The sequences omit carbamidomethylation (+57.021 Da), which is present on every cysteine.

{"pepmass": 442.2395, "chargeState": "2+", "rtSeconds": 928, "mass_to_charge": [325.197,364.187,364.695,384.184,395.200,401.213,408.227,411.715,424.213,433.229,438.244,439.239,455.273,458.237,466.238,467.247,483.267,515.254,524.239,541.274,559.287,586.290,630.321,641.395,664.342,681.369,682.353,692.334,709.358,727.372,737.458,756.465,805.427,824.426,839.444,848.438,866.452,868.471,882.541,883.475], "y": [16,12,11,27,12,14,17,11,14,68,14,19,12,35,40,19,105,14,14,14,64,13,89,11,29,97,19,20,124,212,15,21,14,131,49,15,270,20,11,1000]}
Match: RPATGPER
Assignment confidence: 99%
Alternative assignments: n/a
Modifications: none; Calculated mass: 882.4672 Da; Error: -3.1 ppm; Backbone bonds with an ion: 6 of 7; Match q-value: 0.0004; Measured neutral mass: 882.464 Da; Order taken from the database: P6-E7
Fragment matches:
  325.197 b3
  364.187 y7^2
  384.184 y3-NH3
  401.213 y3
  433.229 precursor-H2O^2
  455.273 a5
  458.237 y4
  466.238 b5-NH3
  483.267 b5
  541.274 y5-H2O
  559.287 y5
  630.321 y6
  681.369 a7
  692.334 b7-NH3
  709.358 b7
  727.372 y7
  883.475 precursor

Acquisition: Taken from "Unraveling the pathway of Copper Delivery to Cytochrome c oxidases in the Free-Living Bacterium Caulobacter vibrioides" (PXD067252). The sample was sourced from Caulobacter vibrioides NA1000. Sample details: strain: NA1000; material: whole cells. Enzyme used for proteolysis: trypsin. For these measurements the instrument was timsTOF Pro.